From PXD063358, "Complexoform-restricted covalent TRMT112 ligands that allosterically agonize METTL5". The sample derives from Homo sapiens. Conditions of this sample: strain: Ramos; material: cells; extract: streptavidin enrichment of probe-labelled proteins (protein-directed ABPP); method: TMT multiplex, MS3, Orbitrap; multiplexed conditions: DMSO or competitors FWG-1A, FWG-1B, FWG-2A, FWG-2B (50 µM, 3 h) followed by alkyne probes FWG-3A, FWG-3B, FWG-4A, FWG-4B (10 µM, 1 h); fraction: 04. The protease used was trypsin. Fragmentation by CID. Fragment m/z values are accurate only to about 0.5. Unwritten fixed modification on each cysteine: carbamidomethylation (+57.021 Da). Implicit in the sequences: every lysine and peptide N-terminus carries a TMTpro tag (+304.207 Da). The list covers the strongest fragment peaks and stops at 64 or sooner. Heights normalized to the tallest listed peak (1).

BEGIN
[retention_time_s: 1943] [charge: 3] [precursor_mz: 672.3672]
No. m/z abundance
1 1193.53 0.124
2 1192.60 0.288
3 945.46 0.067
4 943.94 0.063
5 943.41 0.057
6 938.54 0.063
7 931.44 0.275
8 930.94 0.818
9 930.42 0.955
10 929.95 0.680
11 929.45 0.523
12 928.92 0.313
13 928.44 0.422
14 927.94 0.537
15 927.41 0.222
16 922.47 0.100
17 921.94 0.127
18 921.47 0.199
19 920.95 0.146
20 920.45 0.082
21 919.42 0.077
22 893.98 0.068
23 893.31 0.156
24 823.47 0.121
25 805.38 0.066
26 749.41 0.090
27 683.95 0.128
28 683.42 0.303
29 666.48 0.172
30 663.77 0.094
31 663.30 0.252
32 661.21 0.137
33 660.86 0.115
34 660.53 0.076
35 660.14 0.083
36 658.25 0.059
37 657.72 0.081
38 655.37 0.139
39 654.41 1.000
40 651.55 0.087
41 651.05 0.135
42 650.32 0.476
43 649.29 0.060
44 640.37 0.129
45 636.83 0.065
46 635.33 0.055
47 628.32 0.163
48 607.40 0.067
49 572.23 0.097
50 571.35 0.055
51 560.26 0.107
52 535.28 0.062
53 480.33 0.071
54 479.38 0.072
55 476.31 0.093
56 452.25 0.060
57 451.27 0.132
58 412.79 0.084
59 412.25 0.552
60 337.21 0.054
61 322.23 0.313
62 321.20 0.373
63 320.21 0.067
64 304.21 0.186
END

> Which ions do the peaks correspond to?
y2 +KR at 607.40; y2^2 at 304.21; y4 +SE at 823.47; y4^2 at 412.25; y5 +D at 938.54; y9^2 at 683.42; b2 +TE at 535.28; b3 +D at 650.32; b4 +V at 749.41; b8 at 1192.60; b9^2 +S at 640.37; b11^2 +EK at 920.95; y5-18 at 920.45; prec-18^3 at 666.48; b8 M+1 at 1193.53

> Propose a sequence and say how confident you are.
TEDVNTLDSEKR
Confidence: 99%

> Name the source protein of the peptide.
Serine/threonine-protein phosphatase 6 regulatory ankyrin repeat subunit B (ANKRD44, Q8N8A2), residues 31 to 42.